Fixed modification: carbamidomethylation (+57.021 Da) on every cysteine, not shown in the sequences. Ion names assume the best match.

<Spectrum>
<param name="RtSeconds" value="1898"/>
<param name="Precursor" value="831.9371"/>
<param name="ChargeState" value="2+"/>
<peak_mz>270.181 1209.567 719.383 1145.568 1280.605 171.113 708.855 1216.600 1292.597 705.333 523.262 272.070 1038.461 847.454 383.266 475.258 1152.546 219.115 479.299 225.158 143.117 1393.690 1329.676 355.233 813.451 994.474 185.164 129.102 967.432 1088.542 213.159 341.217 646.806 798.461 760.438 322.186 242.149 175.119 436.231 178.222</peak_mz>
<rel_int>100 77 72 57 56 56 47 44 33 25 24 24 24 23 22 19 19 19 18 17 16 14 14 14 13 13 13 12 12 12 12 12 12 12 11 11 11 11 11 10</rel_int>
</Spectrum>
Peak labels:
143.117  a2
171.113  b2
175.119  y1
185.164  internal VI-CO
213.159  internal VI
242.149  internal IAG
270.181  b3
322.186  y2
341.217  internal VIAG
383.266  b4
436.231  y3
523.262  y4
719.383  y6
994.474  y8
1088.542  y10-CH4SO
1145.568  y11-CH4SO
1152.546  y10
1209.567  y11
1216.600  y12-CH4SO
1280.605  y12
1329.676  y13-CH4SO
1393.690  y13
Top candidate: AVVIAGGTM(ox)QPVSNFR
Est. probability: 99%
Mods: oxidation on M9
Mass error: +2.2 ppm
Matched intensity: 66%
Cleavages seen: 11 of 15
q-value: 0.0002

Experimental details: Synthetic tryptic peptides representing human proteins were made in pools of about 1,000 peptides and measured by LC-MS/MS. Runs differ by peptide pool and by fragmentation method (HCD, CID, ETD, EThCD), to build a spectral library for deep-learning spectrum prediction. Experimental condition: run type: standard; material: synthetic tryptic peptide pool. MS2 spectra: HCD, acquired on Orbitrap Fusion ETD. These are synthetic peptides, not a digest.